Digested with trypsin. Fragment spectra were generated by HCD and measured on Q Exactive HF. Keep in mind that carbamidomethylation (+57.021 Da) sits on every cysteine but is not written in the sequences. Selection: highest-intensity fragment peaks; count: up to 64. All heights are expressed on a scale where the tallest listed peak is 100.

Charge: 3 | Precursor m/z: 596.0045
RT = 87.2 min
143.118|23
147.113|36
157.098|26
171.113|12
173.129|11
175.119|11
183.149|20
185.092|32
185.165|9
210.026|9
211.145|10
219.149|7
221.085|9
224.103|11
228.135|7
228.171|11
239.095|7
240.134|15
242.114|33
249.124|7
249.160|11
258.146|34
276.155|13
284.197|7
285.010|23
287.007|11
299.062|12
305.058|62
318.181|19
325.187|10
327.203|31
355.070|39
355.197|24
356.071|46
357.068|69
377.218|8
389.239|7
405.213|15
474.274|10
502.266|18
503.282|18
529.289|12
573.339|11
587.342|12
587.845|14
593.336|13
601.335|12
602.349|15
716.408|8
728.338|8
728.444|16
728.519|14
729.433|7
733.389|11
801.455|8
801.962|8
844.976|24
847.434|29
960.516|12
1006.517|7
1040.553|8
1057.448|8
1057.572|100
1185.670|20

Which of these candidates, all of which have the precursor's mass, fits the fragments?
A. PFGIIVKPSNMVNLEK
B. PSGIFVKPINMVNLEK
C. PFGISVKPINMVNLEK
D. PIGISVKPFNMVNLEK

Choice B (PSGIFVKPINMVNLEK). Matches (b and y ions) = 8 for A, 21 for B, 16 for C and 9 for D.

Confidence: 0.99
Annotated peaks: 147.113 [y1]; 276.155 [y2]; 389.239 [y3]; 503.282 [y4]; 602.349 [y5]; 733.389 [y6]; 847.434 [y7]; 960.516 [y8]; 1057.572 [y9]; 529.289 [y9++]; 1185.670 [y10]; 593.336 [y10++]; 716.408 [y12++]; 801.455 [y14++]; 844.976 [y15++]; 185.092 [b2]; 242.114 [b3]; 355.197 [b4]; 502.266 [b5]; 601.335 [b6]; 729.433 [b7]; 258.146 [y2-H2O]; 1040.553 [y9-NH3]; 224.103 [b3-H2O]; 157.098 [a2]; 327.203 [a4]; 474.274 [a5]; 573.339 [a6]; 143.118 [GI-CO internal]; 171.113 [GI internal]; 183.149 [PI-CO internal]; 211.145 [PI internal]; 228.135 [IN internal]; 228.171 [VK internal]; 318.181 [GIF internal]; 325.187 [PIN internal]; 405.213 [SGIF internal]; 801.962 [y14++ 13C]